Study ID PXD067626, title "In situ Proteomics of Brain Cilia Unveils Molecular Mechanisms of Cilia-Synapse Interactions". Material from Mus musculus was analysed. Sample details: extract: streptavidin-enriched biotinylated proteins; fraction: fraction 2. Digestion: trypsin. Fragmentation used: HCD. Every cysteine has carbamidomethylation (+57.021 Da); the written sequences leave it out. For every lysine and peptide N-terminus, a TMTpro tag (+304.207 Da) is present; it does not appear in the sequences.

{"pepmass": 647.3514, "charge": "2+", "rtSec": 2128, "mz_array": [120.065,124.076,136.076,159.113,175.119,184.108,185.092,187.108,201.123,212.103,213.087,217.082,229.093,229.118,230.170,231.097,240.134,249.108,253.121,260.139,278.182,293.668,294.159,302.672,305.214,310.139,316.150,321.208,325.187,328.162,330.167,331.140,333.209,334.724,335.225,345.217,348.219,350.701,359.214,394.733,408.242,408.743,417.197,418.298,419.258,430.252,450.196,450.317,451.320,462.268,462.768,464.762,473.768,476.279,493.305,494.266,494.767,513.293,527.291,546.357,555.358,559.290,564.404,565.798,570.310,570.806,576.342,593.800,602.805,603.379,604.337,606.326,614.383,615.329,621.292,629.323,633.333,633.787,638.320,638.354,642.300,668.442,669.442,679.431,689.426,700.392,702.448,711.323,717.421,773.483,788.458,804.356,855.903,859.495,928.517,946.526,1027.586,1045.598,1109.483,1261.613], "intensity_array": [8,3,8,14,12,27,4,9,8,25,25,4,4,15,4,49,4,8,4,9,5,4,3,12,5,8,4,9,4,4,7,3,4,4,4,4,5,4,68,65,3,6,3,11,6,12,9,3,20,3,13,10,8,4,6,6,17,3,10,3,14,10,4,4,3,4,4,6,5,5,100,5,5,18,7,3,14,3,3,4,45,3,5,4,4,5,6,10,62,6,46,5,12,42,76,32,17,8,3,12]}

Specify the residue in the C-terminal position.
T, that is, threonine.

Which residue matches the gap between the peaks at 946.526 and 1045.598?
With a residue mass of 99.068, valine (V) matches the gap of 99.072.

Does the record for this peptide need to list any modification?
No modification to report.

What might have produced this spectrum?
  NGQLAASVET, probability 0.99

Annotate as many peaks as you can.
b3 = 604.337, b7-H2O = 928.517, b4 = 717.421, y2-H2O = 231.097, b5 = 788.458, b6 = 859.495, b7 = 946.526, b8-H2O = 1027.586, y2 = 249.108, b8 = 1045.598, y1 = 120.065, y3-H2O = 330.167, b1 = 419.258, cleaved tag = 305.214, b4-NH3 = 700.392, b2 = 476.279, a3 = 576.342, int(SVE) = 316.150, a4 = 689.426, y4-H2O = 417.197

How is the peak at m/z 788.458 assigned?
Ion: b5. m/z: 788.458. Corresponds to the first 5 residues (NGQLA), charge 1+.

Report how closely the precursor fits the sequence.
-1.1 ppm, based on a calculated m/z of 647.3521.

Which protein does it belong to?
Fascin (Fscn1, Q61553), residues 360 to 369.